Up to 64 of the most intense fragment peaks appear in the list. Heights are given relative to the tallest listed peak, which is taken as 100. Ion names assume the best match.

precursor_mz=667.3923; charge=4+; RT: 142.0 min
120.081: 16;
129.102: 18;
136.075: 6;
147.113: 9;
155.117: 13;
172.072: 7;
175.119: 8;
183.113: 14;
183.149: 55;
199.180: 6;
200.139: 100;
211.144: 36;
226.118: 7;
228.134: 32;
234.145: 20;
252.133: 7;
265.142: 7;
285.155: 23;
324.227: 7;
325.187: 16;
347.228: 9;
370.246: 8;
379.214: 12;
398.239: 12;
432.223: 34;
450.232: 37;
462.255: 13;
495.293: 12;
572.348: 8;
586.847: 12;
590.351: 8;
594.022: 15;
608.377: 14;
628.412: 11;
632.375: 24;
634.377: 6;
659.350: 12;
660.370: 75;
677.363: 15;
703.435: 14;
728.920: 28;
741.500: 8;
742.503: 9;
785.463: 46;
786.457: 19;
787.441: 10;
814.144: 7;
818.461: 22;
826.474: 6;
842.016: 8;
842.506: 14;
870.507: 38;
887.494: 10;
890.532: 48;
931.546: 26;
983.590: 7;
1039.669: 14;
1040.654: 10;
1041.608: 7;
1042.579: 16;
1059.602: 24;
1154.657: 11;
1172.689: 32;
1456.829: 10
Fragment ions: 129.10 (y(1)-H2O); 147.11 (y(1)); 172.07 (int(GN)); 183.15 (int(LP-CO)); 200.14 (a(2)); 211.14 (int(LP)); 228.13 (b(2)); 234.15 (y(2)); 252.13 (int(PPG)); 285.16 (int(IGN)); 324.23 (int(LPI)); 325.19 (b(3)); 347.23 (y(3)); 398.24 (int(IIGN)); 450.23 (int(PPGPT)); 462.26 (y(4)); 495.29 (int(PIIGN)); 586.85 (y(10) 2+); 590.35 (y(5)); 594.02 (y(16) 3+); 608.38 (int(PIIGNI)); 659.35 (b(7)-H2O); 677.36 (b(7)); 703.44 (y(6)); 728.92 (y(13) 2+); 785.46 (y(14) 2+); 818.46 (y(7)); 887.49 (b(9)); 890.53 (y(16) 2+); 931.55 (y(8)); 1042.58 (y(9)-NH3); 1059.60 (y(9)); 1172.69 (y(10)); 1456.83 (y(13))
Best candidate: NLPPGPTPLPIIGNILQLDLKDISK 99%
PTMs: none
Molecular formula: C123H208N30O35
Error: -0.7 ppm
Bonds covered: 16 of 24
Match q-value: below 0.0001
Precursor neutral mass: 2665.540 Da

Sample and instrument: Species sampled: Mus musculus. Conditions of this sample: genotype: wild type; material: intestine; extract: integral membrane fraction (carbonate-extracted); time: adult. The digesting enzyme was trypsin.